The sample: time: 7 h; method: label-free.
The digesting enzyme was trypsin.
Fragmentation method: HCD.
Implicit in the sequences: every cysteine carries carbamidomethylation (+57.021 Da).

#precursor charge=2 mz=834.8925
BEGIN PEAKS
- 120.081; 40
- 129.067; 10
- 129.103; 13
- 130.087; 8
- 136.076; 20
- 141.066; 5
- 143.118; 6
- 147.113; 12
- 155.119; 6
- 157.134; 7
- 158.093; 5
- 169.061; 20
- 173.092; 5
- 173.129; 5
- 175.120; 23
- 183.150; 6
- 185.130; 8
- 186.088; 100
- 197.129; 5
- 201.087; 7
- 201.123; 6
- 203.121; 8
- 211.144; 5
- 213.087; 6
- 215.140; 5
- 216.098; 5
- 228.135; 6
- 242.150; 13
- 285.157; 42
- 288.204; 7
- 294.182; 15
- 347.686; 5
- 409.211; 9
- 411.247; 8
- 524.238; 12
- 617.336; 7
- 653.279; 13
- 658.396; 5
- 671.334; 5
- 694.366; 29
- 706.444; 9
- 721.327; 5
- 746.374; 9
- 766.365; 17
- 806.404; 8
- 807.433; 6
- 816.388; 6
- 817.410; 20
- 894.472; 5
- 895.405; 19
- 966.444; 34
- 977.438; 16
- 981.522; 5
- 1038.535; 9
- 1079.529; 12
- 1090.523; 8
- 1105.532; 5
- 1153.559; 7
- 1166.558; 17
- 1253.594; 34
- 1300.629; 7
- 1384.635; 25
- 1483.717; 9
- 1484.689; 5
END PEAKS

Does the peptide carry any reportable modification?
No, none.

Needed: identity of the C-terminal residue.
That is lysine (K).

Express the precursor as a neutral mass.
(m/z − 1.00728) × 2 = 1667.770 Da.

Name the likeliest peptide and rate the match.
GQVMSSLAELEDDFK 0.99

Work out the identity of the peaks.
147.113 = y1; 294.182 = y2; 409.211 = y3; 524.238 = y4; 653.279 = y5; 766.365 = y6; 895.405 = y7; 966.444 = y8; 1079.529 = y9; 1166.558 = y10; 1253.594 = y11; 1384.635 = y12; 186.088 = b2; 285.157 = b3; 129.103 = y1-H2O; 130.087 = y1-NH3; 169.061 = b2-NH3; 158.093 = a2; 173.092 = int AE-CO; 173.129 = int SL-CO; 201.087 = int AE; 201.123 = int SL; 228.135 = int QV; 120.081 = F immonium
Looks chimeric with: LALNVM(+15.99)ADNFVFDGSSLPADVHR, 3+, precursor 835.41. Ions: 175.120 = y1; 185.130 = b2; 411.247 = y3; 694.366 = y6; 1038.535 = y10; 1105.532 = b10; 1153.559 = y11; 1300.629 = y12